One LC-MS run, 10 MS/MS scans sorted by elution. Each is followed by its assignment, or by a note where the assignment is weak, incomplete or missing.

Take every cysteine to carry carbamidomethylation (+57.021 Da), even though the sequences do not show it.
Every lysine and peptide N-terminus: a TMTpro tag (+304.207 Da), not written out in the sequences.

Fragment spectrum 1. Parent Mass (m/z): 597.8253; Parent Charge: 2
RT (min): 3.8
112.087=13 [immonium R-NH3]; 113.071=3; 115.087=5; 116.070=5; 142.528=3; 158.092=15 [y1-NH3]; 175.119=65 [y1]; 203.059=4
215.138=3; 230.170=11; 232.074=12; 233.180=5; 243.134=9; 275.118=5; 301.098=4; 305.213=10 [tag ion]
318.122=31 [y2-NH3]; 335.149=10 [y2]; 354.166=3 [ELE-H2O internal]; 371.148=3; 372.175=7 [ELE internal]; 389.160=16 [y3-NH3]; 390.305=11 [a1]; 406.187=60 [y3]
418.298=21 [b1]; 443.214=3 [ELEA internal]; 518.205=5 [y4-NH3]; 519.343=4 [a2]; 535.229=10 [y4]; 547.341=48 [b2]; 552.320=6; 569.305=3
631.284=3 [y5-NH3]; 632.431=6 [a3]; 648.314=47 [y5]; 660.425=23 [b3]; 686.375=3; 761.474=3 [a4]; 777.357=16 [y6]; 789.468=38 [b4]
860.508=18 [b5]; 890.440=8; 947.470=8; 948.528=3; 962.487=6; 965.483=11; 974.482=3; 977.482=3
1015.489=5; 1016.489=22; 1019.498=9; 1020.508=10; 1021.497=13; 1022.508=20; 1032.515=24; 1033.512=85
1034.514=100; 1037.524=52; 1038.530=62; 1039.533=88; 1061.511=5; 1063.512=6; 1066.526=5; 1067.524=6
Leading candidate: LELEACR [possible] / ELLEACR [unlikely]
These differ by one swap of neighbours.

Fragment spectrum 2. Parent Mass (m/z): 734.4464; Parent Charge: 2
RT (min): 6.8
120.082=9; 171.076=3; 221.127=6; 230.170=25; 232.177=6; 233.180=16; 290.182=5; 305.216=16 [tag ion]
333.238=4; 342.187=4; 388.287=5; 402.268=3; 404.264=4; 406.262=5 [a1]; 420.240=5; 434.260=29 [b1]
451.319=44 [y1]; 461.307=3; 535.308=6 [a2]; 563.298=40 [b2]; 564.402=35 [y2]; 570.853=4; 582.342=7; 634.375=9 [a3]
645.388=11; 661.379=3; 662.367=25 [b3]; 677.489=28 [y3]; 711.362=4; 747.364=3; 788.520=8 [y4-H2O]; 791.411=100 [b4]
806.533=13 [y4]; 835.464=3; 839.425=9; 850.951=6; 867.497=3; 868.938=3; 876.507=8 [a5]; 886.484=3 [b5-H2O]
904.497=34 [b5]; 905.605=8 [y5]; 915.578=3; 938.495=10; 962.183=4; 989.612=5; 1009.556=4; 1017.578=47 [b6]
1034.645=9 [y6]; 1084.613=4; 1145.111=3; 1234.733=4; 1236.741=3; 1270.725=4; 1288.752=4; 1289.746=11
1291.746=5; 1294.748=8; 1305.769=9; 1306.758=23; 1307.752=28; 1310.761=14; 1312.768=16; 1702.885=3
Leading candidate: EEVEILK [probable]
Theoretical neutral mass: 1466.8841 Da
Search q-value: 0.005

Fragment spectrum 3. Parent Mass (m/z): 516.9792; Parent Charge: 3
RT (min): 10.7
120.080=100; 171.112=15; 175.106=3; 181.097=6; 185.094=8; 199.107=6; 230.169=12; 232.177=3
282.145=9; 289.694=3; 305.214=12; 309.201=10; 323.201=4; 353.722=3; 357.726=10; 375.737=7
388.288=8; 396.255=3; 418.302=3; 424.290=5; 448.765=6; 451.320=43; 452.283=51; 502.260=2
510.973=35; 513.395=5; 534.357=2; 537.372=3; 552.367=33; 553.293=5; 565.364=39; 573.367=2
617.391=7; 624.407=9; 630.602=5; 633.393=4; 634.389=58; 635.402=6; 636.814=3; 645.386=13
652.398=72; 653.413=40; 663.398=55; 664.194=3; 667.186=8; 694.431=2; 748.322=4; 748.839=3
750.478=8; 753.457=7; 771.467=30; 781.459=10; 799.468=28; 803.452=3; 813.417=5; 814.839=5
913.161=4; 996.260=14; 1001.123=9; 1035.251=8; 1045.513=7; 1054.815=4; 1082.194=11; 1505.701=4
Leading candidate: no confident match

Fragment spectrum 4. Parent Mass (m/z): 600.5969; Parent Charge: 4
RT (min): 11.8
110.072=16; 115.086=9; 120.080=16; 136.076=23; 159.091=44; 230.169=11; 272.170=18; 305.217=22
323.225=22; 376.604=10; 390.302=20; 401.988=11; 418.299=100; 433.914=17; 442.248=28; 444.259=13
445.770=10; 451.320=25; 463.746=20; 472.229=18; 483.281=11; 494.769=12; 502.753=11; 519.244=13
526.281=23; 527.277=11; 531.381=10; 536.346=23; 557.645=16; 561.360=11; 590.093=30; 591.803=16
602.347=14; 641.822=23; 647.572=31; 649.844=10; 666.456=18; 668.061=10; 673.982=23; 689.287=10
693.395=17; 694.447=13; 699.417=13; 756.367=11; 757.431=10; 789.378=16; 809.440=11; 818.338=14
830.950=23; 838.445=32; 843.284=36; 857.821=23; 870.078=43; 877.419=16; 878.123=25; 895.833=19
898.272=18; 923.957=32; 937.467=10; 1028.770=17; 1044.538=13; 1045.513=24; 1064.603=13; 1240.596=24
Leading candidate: unassigned

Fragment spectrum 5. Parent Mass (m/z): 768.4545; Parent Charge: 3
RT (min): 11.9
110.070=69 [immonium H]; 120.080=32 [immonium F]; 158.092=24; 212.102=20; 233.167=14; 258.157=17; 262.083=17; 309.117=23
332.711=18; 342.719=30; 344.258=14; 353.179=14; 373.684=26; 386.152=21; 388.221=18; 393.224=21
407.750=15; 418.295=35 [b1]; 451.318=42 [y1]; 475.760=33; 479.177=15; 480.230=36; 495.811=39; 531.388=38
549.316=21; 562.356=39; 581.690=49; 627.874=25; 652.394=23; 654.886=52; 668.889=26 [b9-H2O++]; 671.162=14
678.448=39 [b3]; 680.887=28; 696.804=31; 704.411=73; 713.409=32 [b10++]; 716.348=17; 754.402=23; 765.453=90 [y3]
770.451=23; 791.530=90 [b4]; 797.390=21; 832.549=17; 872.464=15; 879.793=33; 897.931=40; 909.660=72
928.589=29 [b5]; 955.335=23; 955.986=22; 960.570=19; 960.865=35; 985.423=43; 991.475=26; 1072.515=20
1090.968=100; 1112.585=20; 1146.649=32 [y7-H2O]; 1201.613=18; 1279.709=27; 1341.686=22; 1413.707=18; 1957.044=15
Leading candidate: LIFLHPNNTALWQK [probable]
Theoretical neutral mass: 2302.3447 Da
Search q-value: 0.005

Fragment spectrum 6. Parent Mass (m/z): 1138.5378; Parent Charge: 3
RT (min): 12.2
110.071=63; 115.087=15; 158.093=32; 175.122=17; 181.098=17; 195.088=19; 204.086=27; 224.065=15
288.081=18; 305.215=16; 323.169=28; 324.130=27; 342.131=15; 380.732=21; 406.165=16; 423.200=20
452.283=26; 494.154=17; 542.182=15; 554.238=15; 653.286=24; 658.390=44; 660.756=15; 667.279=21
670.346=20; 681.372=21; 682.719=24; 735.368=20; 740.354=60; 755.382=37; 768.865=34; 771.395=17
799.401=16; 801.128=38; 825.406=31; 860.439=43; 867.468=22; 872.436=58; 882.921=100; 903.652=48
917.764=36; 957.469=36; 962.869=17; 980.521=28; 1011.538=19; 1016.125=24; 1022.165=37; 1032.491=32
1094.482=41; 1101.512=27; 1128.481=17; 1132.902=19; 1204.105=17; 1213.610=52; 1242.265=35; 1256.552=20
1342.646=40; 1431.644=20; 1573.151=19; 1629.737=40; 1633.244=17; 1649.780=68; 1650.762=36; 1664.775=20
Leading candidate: no reliable match

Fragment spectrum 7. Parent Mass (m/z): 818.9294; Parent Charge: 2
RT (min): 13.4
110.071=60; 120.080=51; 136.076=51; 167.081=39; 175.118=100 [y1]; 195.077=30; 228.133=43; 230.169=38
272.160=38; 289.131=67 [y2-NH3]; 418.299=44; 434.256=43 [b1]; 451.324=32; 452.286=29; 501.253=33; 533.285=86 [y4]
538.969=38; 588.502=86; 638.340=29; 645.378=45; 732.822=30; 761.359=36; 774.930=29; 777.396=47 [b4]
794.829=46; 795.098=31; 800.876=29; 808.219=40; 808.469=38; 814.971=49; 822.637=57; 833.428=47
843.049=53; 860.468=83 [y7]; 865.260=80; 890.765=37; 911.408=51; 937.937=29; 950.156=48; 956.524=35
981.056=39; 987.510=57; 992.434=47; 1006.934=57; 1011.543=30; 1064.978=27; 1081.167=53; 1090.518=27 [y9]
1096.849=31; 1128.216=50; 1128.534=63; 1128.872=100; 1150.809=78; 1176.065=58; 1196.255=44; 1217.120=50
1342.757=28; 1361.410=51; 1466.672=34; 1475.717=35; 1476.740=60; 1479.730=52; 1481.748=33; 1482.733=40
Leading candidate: ELDDVIDNIMR [likely]

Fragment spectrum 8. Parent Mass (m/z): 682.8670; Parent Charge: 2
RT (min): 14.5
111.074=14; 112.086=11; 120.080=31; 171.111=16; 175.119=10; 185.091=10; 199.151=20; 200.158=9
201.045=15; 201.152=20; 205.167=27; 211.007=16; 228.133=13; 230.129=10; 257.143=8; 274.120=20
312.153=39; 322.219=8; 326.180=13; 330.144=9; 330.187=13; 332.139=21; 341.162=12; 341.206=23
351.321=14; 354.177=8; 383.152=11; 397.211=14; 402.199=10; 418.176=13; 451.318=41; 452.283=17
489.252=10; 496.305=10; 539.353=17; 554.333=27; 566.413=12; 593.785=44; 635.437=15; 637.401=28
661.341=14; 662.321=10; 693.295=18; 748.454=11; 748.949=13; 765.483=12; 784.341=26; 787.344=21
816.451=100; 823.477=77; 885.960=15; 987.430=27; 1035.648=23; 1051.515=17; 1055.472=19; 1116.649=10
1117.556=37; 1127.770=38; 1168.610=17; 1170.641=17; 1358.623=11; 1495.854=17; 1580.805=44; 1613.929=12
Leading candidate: unidentified

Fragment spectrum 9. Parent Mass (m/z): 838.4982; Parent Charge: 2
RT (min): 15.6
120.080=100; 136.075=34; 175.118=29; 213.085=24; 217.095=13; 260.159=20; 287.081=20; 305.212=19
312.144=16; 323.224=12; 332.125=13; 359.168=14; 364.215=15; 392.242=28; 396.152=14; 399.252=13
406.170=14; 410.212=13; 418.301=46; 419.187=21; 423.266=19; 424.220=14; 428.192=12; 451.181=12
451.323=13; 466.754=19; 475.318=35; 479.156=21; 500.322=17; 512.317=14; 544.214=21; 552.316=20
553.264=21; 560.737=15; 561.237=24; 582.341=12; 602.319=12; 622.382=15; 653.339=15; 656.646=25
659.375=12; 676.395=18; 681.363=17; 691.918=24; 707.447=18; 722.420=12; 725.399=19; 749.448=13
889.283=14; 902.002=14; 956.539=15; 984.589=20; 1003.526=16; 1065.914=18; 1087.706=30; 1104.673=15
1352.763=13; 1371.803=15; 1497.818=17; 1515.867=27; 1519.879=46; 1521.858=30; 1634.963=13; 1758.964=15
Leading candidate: unknown

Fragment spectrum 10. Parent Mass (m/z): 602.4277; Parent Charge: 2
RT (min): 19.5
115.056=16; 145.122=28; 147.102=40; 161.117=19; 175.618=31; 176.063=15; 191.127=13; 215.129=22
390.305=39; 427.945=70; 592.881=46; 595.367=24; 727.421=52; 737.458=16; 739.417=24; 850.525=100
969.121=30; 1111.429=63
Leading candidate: none found

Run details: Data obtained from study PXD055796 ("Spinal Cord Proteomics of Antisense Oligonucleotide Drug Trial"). The origin of the sample is Homo sapiens. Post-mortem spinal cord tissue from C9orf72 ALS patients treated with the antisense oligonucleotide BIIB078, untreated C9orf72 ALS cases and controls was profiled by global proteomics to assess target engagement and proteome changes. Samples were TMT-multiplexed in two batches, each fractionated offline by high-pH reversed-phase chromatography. Proteins were subjected to digestion with trypsin. The mass spectrometer used was Orbitrap Astral, with HCD as the fragmentation method.